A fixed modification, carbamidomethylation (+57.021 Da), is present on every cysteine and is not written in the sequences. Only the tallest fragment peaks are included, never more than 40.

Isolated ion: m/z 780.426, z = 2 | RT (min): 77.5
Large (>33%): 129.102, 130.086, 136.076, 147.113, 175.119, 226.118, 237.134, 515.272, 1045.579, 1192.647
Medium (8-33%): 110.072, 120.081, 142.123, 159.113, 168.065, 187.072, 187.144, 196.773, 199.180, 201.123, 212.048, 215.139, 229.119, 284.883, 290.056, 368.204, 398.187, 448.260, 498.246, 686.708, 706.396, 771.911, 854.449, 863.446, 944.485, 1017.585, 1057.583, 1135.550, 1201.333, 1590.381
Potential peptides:
- GGPRPQLPIEGPWR [strong]
Mods: none | Elemental formula: C71H110N22O18 | Explained intensity: 35% | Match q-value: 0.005 | Observed mass: 1558.837 Da | Order not shown by the fragments: G1-R4, P5-L7, P8-E10, G11-W13
Identified fragments:
| m/z | ion |
|---|---|
| 175.119 | y1 |
| 368.204 | b4 |
| 498.246 | y4-NH3 |
| 515.272 | y4 |
| 706.396 | b7 |
| 771.911 | precursor-NH3^2+ |
| 854.449 | y7 |
| 1017.585 | a10 |
| 1045.579 | b10 |
| 1192.647 | y10 |

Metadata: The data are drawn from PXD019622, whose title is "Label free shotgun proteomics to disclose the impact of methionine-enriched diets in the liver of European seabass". The sample was sourced from Dicentrarchus labrax. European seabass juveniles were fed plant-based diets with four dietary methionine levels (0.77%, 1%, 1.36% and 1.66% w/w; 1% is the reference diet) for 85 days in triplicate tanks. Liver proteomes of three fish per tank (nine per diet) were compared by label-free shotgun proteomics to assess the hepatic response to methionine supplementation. Conditions of this sample: material: liver; time: 85 days of feeding. The proteins were cleaved with trypsin. Mass spectrometer: Q Exactive.